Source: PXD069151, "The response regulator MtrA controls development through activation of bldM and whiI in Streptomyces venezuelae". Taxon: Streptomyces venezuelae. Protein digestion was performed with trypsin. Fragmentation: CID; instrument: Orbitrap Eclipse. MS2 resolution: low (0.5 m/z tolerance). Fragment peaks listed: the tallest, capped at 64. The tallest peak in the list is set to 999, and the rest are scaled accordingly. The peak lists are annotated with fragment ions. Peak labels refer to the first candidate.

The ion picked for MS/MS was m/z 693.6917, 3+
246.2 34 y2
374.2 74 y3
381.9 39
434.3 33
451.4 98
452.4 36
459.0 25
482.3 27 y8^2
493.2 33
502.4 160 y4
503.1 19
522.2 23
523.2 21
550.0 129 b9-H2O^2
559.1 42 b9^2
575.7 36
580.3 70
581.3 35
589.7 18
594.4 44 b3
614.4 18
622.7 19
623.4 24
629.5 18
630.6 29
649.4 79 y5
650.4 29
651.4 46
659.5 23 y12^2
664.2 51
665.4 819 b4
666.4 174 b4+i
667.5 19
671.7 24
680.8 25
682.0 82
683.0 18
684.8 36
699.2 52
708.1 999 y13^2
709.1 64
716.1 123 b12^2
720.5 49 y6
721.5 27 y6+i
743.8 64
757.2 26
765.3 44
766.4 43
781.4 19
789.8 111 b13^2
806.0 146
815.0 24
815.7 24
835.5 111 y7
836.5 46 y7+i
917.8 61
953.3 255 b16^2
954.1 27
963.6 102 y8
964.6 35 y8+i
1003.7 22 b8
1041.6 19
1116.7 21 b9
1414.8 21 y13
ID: (tmtpro)-M(ox)AAAPPGSLQDAFQQAR 99%
PTMs: a TMTpro tag on the N-terminus and oxidation on M1
Formula: C83[13C]7H144N24[15N]2O28S
Precursor mass error: -0.3 ppm
Bonds covered: 12 of 16
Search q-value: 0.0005
Protein: FxsA family protein (DEJ46_32945, A0A5P2B2F7)
Species: Streptomyces venezuelae
Order not fixed by the main ion series: M1-A3, P6-S8